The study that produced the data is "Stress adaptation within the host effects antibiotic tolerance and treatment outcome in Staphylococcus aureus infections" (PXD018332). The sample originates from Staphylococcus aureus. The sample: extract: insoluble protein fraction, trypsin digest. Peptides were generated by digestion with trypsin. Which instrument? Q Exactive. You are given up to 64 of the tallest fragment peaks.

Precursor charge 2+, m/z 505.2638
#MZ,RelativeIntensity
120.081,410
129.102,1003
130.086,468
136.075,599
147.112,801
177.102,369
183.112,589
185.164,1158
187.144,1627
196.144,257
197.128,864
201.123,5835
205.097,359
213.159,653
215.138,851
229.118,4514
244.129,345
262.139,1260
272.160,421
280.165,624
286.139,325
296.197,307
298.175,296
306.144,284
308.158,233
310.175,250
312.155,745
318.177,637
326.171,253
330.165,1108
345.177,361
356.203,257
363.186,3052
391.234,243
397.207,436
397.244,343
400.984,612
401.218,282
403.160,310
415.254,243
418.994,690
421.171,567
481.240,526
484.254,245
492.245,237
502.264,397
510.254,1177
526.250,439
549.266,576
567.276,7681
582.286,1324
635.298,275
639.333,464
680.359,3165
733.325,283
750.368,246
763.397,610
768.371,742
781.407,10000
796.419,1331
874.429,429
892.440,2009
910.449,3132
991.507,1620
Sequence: VETIGFTDK
Match probability: 99%
Mods: none
Calculated monoisotopic mass: 1008.5128 Da
Matched intensity: 75%
Bonds covered: 8 of 8
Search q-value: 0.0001
From protein: Isoprenyl transferase (uppS, P60476)
Location: 114-122
Stretches of unproven order: none
Ions assigned: 147.112 y1; 262.139 y2; 363.186 y3; 510.254 y4; 567.276 y5; 680.359 y6; 781.407 y7; 910.449 y8; 229.118 b2; 330.165 b3; 129.102 y1-H2O; 130.086 y1-NH3; 244.129 y2-H2O; 345.177 y3-H2O; 492.245 y4-H2O; 549.266 y5-H2O; 763.397 y7-H2O; 892.440 y8-H2O; 312.155 b3-H2O; 201.123 a2; 177.102 internal GF-CO; 187.144 internal TI-CO; 197.128 internal TI-H2O; 205.097 internal GF; 215.138 internal TI; 272.160 internal TIG; 306.144 internal GFT; 421.171 internal GFTD; 120.081 F immonium